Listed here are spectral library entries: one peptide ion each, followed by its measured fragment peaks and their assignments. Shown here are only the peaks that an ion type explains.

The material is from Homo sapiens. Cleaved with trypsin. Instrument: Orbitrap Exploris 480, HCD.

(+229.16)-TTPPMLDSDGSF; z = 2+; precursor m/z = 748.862
120.0807|66 = immonium F,
145.0603|6 = int(GS),
166.0858|31 = y1,
175.0712|6 = int(DS-CO),
185.0560|6 = int(DS-H2O),
195.1127|5 = int(PP),
199.1079|6 = int(TP),
201.1233|6 = int(LD-CO),
203.0665|14 = int(DS),
229.1207|7 = int(LD),
230.1702|73 = cleaved tag,
235.1097|6 = y2-H2O,
253.1190|17 = y2,
260.0879|15 = int(SDG),
292.1300|10 = y3-H2O,
326.1512|4 = int(PPM),
331.2179|16 = b1,
404.2710|7 = a2,
414.2567|15 = b2-H2O,
432.2658|85 = b2,
529.3209|6 = b3,
554.2668|16 = int(PPMLD),
626.3705|4 = b4,
729.4135|23 = a5,
757.4116|100 = b5,
842.4968|6 = a6,
870.5063|13 = b6,
985.5279|19 = b7
ID confidence: 0.99